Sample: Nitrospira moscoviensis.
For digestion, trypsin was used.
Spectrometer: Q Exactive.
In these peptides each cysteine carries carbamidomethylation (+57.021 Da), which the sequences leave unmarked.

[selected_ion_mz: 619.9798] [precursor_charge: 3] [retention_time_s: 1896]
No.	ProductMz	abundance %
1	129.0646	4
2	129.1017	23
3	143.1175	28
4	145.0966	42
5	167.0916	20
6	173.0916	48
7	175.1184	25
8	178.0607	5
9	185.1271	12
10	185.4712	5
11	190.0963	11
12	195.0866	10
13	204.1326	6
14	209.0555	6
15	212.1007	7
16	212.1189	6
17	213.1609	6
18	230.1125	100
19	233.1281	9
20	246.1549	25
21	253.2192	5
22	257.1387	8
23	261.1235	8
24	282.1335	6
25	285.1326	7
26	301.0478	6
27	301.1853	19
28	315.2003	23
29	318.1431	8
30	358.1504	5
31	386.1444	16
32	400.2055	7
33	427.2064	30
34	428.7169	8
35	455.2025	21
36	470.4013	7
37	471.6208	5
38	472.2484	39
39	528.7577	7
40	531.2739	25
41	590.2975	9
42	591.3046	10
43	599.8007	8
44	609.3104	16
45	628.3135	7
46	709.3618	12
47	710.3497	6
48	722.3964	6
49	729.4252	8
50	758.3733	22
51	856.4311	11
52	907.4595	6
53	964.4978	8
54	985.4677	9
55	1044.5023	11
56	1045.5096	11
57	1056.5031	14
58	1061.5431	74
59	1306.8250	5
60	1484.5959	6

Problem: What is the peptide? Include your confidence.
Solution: TAGIPYGHPNQLHPEAR (high)

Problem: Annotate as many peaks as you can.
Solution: 129.0646 internal AG; 145.0966 a2; 167.0916 internal GH-CO; 173.0916 b2; 175.1184 y1; 195.0866 internal GH; 212.1007 b3-H2O; 230.1125 b3; 233.1281 internal PY-CO; 246.1549 y2; 261.1235 internal PY; 318.1431 internal PYG; 358.1504 internal YGH; 455.2025 internal PYGH; 472.2484 y4; 531.2739 y9++; 590.2975 internal PNQLH; 591.3046 y5-H2O; 599.8007 y10++; 609.3104 y5; 628.3135 y11++; 722.3964 y6; 758.3733 y13++; 964.4978 y8; 1061.5431 y9
Likely also present: LAAEFENYKR (2+), giving 185.1271 b2; 709.3618 y5; 856.4311 y6; 985.4677 y7; 1056.5031 y8